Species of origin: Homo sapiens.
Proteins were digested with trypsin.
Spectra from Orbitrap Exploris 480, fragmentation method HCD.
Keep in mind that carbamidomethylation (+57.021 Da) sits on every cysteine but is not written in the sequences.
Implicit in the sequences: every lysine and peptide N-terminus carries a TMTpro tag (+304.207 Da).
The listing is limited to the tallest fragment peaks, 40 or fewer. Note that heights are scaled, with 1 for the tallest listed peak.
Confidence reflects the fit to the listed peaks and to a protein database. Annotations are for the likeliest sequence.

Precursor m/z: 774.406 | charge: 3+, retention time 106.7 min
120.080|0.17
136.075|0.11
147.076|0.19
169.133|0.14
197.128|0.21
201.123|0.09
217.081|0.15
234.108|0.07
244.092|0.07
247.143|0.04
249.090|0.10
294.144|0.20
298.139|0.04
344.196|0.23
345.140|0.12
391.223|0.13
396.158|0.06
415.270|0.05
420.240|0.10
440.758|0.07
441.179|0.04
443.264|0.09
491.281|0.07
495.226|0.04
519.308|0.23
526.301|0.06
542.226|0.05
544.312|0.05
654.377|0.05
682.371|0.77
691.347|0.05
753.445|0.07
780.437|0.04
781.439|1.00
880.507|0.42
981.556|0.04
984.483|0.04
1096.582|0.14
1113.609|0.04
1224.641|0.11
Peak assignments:
mz,ion
147.076,y1 +Q
294.144,y2 +F
441.179,y3 +M[Oxidation]
542.226,y4 +T
984.483,y8
420.240,b1 +D
519.308,b2 +V
682.371,b3 +Y
781.439,b4 +V
880.507,b5 +V
981.556,b6 +T
1096.582,b7 +D
1224.641,b8 +Q
654.377,a3
753.445,a4
169.133,internal PV-CO
197.128,internal PV
201.123,internal VT
217.081,internal TD
244.092,internal DQ
247.143,internal VF
249.090,internal TM[Oxidation]
344.196,internal PVF
345.140,internal TDQ
396.158,internal TM[Oxidation]F
443.264,internal PVFV
495.226,internal FVTM[Oxidation]
544.312,internal PVFVT
691.347,internal PVFVTM[Oxidation]
120.080,Imm-F
136.075,Imm-Y
Candidates, best first:
1) DVYVVTDQIPVFVTM[Oxidation]FQ, secure
Matched intensity: 90%; Bond coverage: 13 of 16; Protein: Transmembrane glycoprotein NMB (GPNMB, Q14956); Termini: one end was not made by the enzyme; Residues whose order the peaks leave open: P10-V13